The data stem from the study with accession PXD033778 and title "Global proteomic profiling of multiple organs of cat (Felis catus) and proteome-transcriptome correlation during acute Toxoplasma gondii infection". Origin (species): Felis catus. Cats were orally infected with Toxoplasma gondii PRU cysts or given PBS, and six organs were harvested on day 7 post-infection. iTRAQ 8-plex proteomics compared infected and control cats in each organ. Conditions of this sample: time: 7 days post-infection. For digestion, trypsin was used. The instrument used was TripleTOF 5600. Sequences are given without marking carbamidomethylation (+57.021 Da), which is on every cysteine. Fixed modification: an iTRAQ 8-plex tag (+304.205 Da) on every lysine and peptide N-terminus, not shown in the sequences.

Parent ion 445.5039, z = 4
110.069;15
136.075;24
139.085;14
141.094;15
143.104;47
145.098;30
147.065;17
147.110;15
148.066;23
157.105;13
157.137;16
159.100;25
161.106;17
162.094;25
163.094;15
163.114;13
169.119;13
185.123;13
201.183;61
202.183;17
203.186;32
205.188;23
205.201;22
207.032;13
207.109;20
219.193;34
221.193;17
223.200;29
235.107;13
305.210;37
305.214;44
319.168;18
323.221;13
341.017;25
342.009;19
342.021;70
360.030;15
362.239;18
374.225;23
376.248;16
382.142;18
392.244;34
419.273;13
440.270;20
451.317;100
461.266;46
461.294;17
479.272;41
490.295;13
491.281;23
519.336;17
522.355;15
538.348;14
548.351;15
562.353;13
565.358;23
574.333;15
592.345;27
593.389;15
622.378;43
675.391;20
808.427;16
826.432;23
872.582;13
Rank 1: SSIM(ox)SFAIGNK
Match probability: 99%
Also possible: none in contention
Modifications: oxidation on M4
Calculated monoisotopic mass: 1777.9858 Da
Bond coverage: 6 of 10
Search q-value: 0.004
Organism: Felis catus
Observed mass: 1777.986 Da
Peak annotations: whole tag = 305.210 | M(ox)SF internal = 382.142 | b1 = 392.244 | y1 = 451.317 | b2-H2O = 461.266 | b2 = 479.272 | y2 = 565.358 | y3 = 622.378 | b4-CH4SO = 675.391 | b5-H2O = 808.427 | b5 = 826.432